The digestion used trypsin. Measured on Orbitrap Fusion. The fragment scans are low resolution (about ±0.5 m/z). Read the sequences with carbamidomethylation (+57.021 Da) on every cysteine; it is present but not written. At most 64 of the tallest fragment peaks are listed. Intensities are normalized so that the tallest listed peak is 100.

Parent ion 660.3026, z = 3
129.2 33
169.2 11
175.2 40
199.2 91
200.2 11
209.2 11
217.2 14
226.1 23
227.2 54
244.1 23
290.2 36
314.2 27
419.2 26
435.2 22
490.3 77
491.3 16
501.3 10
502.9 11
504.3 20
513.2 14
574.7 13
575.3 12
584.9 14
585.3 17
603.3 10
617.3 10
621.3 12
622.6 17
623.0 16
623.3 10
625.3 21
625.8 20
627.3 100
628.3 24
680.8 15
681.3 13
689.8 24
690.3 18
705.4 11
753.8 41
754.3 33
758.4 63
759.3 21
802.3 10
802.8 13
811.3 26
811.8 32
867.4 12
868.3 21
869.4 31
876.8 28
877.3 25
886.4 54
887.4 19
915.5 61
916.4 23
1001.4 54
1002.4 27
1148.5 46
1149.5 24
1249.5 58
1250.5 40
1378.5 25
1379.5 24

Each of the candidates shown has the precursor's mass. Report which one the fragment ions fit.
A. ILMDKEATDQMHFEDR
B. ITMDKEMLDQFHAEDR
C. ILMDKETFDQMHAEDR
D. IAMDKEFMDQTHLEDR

(C)

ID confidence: 99%
Fragment matches: 627.3 = y5 | 199.2 = a2 | 490.3 = y4 | 758.4 = y6 | 1249.5 = y10 | 1001.4 = y8 | 886.4 = y7 | 227.2 = b2 | 1148.5 = y9 | 753.8 = y12++ | 175.2 = y1 | 1250.5 = y10 iso1 | 290.2 = y2 | 811.8 = y13++ | 869.4 = y7-NH3 | 876.8 = y14++ | 314.2 = y5++ | 1002.4 = y8 iso1 | 419.2 = y3 | 1378.5 = y11 | 1379.5 = y11 iso1 | 628.3 = y5 iso1 | 689.8 = y11++ | 1149.5 = y9 iso1 | 625.3 = y10++ | 759.3 = y6 iso1 | 887.4 = y7 iso1 | 623.0 = y15+++ | 491.3 = y4 iso1 | 680.8 = y11-H2O++ | 574.7 = y9++ | 209.2 = b2-H2O | 802.3 = y13-H2O++ | 501.3 = y8++